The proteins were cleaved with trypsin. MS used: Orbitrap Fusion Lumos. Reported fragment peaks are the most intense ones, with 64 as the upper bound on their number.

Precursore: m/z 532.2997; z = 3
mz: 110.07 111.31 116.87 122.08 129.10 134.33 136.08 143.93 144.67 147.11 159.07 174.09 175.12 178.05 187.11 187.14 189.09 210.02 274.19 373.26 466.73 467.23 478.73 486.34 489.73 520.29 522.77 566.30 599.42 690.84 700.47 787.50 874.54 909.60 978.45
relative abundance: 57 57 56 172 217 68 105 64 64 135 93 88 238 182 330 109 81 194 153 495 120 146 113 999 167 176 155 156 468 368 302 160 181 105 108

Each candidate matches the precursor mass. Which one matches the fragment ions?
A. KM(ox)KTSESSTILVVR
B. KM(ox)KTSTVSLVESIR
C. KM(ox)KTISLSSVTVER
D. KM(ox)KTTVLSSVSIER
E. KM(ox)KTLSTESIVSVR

Final answer: A, KM(ox)KTSESSTILVVR. Matched ions (b and y): 8 for A, 1 for B, 1 for C, 1 for D and 2 for E.

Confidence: 99%
Fragment ions:
  175.12 y1
  189.09 internal-TS
  274.19 y2
  373.26 y3
  486.34 y4
  489.73 b9-H2O++
  599.42 y5
  700.47 y6
  787.50 y7
  874.54 y8
  978.45 b9-H2O